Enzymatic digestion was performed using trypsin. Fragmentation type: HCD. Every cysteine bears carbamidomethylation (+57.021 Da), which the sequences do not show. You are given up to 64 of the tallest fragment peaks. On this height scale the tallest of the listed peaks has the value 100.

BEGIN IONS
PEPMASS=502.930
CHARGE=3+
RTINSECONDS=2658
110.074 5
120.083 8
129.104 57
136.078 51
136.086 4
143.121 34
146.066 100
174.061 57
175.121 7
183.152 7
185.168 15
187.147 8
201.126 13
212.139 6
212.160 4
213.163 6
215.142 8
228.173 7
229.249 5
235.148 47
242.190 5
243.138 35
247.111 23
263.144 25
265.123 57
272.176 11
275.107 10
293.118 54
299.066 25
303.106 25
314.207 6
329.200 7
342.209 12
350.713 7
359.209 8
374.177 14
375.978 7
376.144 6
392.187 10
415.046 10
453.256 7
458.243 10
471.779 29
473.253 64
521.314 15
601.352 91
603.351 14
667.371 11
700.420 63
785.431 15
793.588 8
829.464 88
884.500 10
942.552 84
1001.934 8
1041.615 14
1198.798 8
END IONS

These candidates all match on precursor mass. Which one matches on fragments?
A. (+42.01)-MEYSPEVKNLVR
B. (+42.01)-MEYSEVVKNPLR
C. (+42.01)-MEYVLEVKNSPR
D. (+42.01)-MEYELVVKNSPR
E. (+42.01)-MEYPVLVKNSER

Chosen: C ((+42.01)-MEYVLEVKNSPR). Tally of matched b and y ions: 6 for A, 6 for B, 15 for C, 12 for D and 6 for E.

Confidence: 99%
Interpreted peaks:
imm Y: 136.078
a1: 146.066
b1: 174.061
y1: 175.121
internal-VL-28: 185.168
internal-VL: 213.163
internal-LE-28: 215.142
internal-VK: 228.173
internal-YV-28: 235.148
internal-LE: 243.138
internal-YV: 263.144
internal-EY-28: 265.123
y2: 272.176
a2: 275.107
internal-EY: 293.118
b2: 303.106
internal-VLE: 342.209
y6^2: 350.713
y3: 359.209
internal-EYV-18: 374.177
internal-EYV: 392.187
y8^2: 471.779
y4: 473.253
y9^2: 521.314
y5: 601.352
y11^2: 667.371
y6: 700.420
y7: 829.464
y8: 942.552
y9: 1041.615